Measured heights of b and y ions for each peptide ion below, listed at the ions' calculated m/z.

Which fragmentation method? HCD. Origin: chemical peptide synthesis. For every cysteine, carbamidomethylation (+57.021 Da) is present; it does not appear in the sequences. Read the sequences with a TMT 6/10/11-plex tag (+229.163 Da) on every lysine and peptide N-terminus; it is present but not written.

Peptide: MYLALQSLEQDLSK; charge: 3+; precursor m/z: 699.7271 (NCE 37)
361.211; 7 <b1>
376.276; 42 <y1>
463.308; 81 <y2>
524.274; 16 <b2>
576.392; 43 <y3>
637.358; 34 <b3>
691.419; 37 <y4>
708.395; 100 <b4>
819.477; 26 <y5>
821.479; 53 <b5>
948.520; 21 <y6>
949.538; 32 <b6>
1036.570; 16 <b7>
1061.604; 3 <y7>
1148.636; 4 <y8>
1149.654; 5 <b8>
1278.697; 5 <b9>

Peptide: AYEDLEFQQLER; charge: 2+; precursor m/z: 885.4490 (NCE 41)
175.119; 62 <y1>
301.207; 50 <b1>
304.162; 8 <y2>
417.246; 8 <y3>
464.271; 20 <b2>
545.304; 7 <y4>
593.313; 19 <b3>
673.363; 6 <y5>
708.340; 100 <b4>
820.431; 22 <y6>
821.424; 36 <b5>
949.474; 8 <y7>
950.467; 57 <b6>
1062.558; 31 <y8>
1097.535; 9 <b7>
1177.585; 7 <y9>
1225.594; 4 <b8>
1306.627; 4 <y10>
1469.691; 5 <y11>
1595.779; 3 <b11>

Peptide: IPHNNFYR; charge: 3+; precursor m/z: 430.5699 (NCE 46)
175.119; 27 <y1>
289.187; 3 <b3++>
338.182; 8 <y2>
343.254; 100 <b1>
346.208; 4 <b4++>
440.307; 9 <b2>
485.251; 4 <y3>
577.366; 2 <b3>
599.294; 3 <y4>
713.337; 5 <y5>

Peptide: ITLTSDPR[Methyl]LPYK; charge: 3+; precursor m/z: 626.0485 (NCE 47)
318.700; 13 <y3++>
343.254; 70 <b1>
376.276; 52 <y1>
444.302; 55 <b2>
460.300; 3 <y5++>
508.826; 100 <y6++>
539.339; 23 <y2>
557.386; 19 <b3>
636.392; 72 <y3>
658.434; 11 <b4>
660.380; 5 <y9++>
745.466; 5 <b5>
749.476; 17 <y4>
860.493; 39 <b6>
1016.645; 1 <y6>

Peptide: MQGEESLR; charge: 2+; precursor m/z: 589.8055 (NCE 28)
175.119; 100 <y1>
288.203; 10 <y2>
361.211; 44 <b1>
375.235; 70 <y3>
489.269; 27 <b2>
504.278; 67 <y4>
546.291; 8 <b3>
675.333; 69 <b4>
690.342; 19 <y6>
804.376; 75 <b5>
818.400; 42 <y7>
891.408; 53 <b6>
1004.492; 53 <b7>

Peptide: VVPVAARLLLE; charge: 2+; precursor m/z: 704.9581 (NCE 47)
148.060; 3 <y1>
261.145; 7 <y2>
329.239; 100 <b1>
428.307; 75 <b2>
461.805; 13 <b7++>
518.347; 2 <b8++>
525.360; 6 <b3>
574.889; 1 <b9++>
624.428; 40 <b4>
643.414; 5 <y5>
695.465; 32 <b5>
714.451; 4 <y6>
766.502; 9 <b6>
785.488; 8 <y7>
884.556; 5 <y8>
981.609; 41 <y9>
1080.678; 16 <y10>